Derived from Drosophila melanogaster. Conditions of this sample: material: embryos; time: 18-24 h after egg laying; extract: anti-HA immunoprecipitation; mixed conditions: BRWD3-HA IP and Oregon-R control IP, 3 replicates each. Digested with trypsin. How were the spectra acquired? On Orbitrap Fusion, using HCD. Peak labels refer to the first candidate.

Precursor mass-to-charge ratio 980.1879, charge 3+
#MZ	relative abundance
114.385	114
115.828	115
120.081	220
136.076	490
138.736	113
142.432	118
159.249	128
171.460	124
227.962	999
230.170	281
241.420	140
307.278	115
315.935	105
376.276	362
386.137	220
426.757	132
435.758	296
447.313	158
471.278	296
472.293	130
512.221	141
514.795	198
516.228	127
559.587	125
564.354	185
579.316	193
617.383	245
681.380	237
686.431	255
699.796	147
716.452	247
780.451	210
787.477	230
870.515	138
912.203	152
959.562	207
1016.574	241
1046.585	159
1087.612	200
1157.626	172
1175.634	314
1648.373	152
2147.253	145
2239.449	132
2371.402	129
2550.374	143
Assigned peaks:
376.28  y1 +K[TMT6plex]
447.31  y2 +A
681.38  y4 +M[Oxidation]S
780.45  y5 +V
472.29  b2 +[TMT6plex]-LE
686.43  b4 +TL
787.48  b5 +T
959.56  b7 +TA
1046.59  b8 +S
1175.63  b9 +E
617.38  y4-CH4SO
716.45  y5-CH4SO
1016.57  y7-CH4SO
1087.61  y8-CH4SO
870.52  b6-H2O
1157.63  b9-H2O
230.17  cleaved tag
Assignment: [TMT6plex]-LETLTTASEIDALEAANWVM[Oxidation]SAK[TMT6plex]
Conf.: fairly high
Other candidates: nothing close
Monoisotopic mass: 2937.5411 Da; Matched intensity: 40%; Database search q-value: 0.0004; From protein: Signal recognition particle subunit SRP72 (Srp72, Q5BHY9)